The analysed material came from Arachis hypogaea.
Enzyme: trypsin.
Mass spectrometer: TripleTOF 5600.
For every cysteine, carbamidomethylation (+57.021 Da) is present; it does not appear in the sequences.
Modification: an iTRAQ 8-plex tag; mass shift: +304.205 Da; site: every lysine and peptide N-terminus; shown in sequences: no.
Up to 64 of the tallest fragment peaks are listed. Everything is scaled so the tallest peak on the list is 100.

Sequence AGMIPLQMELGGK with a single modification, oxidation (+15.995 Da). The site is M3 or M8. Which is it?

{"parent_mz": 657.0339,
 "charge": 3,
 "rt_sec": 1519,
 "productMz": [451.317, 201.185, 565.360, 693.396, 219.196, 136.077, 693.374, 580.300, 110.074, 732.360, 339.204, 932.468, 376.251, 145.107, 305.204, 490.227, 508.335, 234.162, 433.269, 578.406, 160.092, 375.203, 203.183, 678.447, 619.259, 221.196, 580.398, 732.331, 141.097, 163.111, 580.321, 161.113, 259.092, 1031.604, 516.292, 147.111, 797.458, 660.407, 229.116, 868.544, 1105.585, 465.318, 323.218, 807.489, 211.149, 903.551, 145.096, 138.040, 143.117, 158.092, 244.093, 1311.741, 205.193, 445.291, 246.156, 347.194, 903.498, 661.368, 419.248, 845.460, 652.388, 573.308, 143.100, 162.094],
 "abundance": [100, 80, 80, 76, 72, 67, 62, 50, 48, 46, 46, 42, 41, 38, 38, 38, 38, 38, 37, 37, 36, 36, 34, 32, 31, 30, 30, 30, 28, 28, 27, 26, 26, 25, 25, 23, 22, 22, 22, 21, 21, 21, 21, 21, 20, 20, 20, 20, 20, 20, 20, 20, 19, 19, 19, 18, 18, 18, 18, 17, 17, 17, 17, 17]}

AGM(ox)IPLQMELGGK, modified at M3. ion(s): b3 at 580.300, b4 at 693.396 and b7 at 1031.604 | fits: M3 | does not fit: M8.

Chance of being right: 99%
Assigned peaks:
y1: 451.32
y3: 565.36
b4: 693.40
b3: 580.30
int PLQ: 339.20
b1: 376.25
y2: 508.34
b2: 433.27
y4: 678.45
b7: 1031.60
y5: 807.49
y2-NH3 2+: 246.16